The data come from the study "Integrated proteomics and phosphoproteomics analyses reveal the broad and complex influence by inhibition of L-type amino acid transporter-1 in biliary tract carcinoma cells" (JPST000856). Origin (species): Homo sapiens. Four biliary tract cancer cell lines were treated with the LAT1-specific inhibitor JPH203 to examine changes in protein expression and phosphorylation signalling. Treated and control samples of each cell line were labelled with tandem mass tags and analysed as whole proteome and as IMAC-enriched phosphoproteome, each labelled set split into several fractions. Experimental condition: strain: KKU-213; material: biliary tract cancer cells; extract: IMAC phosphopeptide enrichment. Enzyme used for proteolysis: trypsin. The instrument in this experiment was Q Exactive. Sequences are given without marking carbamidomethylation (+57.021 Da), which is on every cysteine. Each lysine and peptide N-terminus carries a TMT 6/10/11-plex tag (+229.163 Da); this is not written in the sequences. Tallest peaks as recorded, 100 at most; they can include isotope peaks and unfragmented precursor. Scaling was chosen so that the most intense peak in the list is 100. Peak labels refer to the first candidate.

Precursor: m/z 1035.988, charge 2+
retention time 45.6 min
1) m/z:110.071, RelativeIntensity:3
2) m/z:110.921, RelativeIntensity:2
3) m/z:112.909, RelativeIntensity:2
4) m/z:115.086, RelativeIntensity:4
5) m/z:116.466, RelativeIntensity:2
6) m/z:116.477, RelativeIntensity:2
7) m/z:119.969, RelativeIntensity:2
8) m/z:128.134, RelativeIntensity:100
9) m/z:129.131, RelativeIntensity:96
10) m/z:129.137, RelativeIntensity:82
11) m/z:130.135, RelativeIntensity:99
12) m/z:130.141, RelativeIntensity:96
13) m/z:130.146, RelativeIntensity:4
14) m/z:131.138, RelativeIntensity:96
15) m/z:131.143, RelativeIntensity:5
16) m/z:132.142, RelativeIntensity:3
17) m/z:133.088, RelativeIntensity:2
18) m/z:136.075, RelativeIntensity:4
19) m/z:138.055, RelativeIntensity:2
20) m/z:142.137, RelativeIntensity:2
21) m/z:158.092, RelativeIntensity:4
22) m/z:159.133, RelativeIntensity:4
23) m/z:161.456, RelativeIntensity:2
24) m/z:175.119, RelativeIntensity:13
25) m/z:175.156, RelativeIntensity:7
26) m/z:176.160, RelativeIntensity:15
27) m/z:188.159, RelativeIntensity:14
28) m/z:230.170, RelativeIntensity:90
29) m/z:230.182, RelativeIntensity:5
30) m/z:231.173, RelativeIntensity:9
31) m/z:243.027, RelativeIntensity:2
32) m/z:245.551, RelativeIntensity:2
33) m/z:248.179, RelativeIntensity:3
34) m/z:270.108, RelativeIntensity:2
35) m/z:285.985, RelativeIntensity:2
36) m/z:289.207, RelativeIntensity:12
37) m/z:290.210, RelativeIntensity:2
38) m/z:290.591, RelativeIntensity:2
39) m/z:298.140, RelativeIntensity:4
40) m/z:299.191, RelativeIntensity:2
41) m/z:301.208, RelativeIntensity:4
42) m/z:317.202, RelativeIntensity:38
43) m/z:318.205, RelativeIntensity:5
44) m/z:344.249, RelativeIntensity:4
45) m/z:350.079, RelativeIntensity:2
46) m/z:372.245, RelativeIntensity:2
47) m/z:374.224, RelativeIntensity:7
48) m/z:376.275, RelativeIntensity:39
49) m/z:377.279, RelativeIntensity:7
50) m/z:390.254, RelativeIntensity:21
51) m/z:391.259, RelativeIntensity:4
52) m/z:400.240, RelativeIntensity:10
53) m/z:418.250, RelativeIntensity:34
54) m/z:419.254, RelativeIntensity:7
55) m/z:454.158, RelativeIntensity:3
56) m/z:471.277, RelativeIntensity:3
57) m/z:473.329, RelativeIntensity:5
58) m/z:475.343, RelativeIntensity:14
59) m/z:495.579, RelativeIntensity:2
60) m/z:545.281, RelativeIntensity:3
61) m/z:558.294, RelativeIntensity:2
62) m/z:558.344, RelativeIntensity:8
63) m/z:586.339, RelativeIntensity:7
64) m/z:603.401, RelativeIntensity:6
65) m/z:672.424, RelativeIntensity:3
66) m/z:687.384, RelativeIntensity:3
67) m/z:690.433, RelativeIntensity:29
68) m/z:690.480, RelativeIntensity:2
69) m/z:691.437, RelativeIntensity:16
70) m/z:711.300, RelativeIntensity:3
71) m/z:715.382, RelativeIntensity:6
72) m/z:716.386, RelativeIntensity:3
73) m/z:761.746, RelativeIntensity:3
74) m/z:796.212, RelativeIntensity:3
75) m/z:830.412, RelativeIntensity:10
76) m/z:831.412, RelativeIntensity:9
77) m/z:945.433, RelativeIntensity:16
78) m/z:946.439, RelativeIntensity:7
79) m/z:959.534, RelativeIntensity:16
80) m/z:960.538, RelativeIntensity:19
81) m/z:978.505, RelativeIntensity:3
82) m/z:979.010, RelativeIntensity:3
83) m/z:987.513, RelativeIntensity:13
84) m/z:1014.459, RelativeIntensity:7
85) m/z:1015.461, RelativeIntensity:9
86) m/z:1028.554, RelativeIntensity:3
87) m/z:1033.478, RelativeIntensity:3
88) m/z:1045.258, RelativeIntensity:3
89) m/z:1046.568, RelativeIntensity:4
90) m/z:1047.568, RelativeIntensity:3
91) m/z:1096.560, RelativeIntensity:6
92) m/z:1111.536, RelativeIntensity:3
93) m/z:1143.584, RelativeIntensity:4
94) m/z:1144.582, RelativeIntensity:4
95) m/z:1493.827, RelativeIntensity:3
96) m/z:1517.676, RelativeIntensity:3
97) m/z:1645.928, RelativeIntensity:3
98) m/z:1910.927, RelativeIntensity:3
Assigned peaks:
ion	m/z
y1 +K	376.275
y2 +V	475.343
y3 +Q	603.401
y4 +S	690.433
y7 +PGD	959.534
b1 +S	317.202
b2 +T	418.250
b4 +PA	586.339
b5 +E	715.382
b6 +D	830.412
b7 +D	945.433
y4-H2O	672.424
y8-H3PO4	1028.554
y9-H3PO4	1143.584
b2-H2O	400.240
b8-H3PO4	1014.459
a1	289.207
a2	390.254
a4	558.344
a5	687.384
int. PGD	270.108
int. PAE	298.140
intact tag	230.170
reporter	128.134
reporter	129.131
reporter	129.137
reporter	130.135
reporter	130.141
reporter	130.146
reporter	131.138
reporter	131.143
reporter isotope	132.142
intact tag isotope	231.173
a1 isotope	290.210
b1 isotope	318.205
y1 isotope	377.279
a2 isotope	391.259
b2 isotope	419.254
y4 isotope	691.437
b5 isotope	716.386
b6 isotope	831.412
b7 isotope	946.439
y7 isotope	960.538
y9-H3PO4 isotope	1144.582
Interpretation: STPAEDDS[Phospho]PGDSQVK
Confidence: near certain, 99%
Modifications: phosphorylation on S8
Molecular formula: C77[13C]8H138N19[15N]2O36P
Backbone bonds with an ion: 11 of 14
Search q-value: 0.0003
Protein match: Isoform 4 of LIM domain and actin-binding protein 1 (LIMA1, Q9UHB6-4)
Position in protein: 336-350
Species: Homo sapiens
Neutral mass: 2069.961 Da